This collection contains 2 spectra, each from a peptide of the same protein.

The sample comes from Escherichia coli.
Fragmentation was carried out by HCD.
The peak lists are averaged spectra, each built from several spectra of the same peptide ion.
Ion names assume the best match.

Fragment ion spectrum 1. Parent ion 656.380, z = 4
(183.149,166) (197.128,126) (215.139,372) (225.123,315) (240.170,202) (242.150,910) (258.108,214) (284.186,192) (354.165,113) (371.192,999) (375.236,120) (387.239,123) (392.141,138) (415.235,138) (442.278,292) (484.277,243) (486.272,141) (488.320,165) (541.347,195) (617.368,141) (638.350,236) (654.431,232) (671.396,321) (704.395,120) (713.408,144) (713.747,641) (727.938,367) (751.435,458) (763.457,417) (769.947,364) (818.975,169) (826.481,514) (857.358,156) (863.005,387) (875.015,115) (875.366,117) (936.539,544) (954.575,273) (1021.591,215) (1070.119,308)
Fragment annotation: y4 = 442.278, y5 +V = 541.347, y6 +I = 654.431, y8 +GD = 826.481, y9 +K = 954.575, y13(2+) = 671.396, y14(2+) +L = 727.938, y15(2+) +A = 763.457, y17(2+) +AQ = 863.005, y18(2+) +F = 936.539, y20(2+) +GI = 1021.591, y21(2+) +P = 1070.119, y21(3+) = 713.747, b2 +IQ = 242.150, b3 +E = 371.192, b4 +L = 484.277, b6 +PG = 638.350, b7 +I = 751.435, y16-NH3(2+) = 818.975, b2-NH3 = 225.123, b3-NH3 = 354.165, int QE = 258.108, int PGIF = 415.235, int PGIFA = 486.272
Candidate: IQELPGIFAQALSTAKKGDIVGPIR
ID confidence: confident
Could also be: none in contention

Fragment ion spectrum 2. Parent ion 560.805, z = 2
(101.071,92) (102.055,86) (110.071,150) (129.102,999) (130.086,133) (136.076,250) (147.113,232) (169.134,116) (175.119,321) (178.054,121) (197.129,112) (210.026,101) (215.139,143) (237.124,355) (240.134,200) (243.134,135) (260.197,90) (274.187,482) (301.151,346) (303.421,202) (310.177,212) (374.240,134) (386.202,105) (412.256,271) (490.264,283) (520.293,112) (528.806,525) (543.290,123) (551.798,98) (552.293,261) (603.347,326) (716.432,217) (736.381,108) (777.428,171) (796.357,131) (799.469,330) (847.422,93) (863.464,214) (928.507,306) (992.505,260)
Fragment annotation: y1 +R = 175.119, y2 +V = 274.187, y4 +SE = 490.264, y5 +I = 603.347, y6 +I = 716.432, y7 +M[Oxidation] = 863.464, y8 +E = 992.505, b7 = 847.422, y3-NH3 = 386.202, y4-NH3(2+) = 237.124, y7-CH4SO = 799.469, y8-CH4SO = 928.507, b2-H2O = 240.134, prec-CH4SO(2+) = 528.806, prec-H2O(2+) = 551.798, prec-NH3(2+) = 552.293, immonium E = 102.055
Candidate: KEM[Oxidation]IISEVR
ID confidence: confident
Could also be: none in contention

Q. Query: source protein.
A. Chaperone SurA (surA, P0ABZ6).

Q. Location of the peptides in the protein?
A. KEMIISEVR (134-142), IQELPGIFAQALSTAKKGDIVGPIR (236-260).

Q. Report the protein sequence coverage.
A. Covered residues: 34/428 (8%).